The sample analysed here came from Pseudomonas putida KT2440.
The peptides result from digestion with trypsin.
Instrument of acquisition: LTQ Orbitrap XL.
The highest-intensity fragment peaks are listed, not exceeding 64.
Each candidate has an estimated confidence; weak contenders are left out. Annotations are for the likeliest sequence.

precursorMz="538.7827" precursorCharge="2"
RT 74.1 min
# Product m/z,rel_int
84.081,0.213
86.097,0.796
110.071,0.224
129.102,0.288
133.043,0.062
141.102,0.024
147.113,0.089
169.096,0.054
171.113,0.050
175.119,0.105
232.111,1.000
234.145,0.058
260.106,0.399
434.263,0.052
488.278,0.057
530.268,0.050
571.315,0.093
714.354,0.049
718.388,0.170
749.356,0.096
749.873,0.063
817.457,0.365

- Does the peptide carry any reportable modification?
  Reportable modification: yes; carbamidomethylation on C1.

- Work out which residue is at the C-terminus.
  That is lysine (K).

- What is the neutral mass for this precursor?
  1075.551 Da; that is (m/z − 1.00728) times 2.

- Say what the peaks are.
  a2 232.111; L/I immonium 86.097; b2 260.106; y7 817.457; y1-H2O 129.102; H immonium 110.071; K-NH3 immonium 84.081; y6 718.388; y5 571.315; y1 147.113; a1 133.043; y2 234.145; y4 434.263; precursor-NH3++ 530.268

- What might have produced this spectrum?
  - C[+57.0215]VVFHSLSK, 99%

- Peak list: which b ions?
  b2.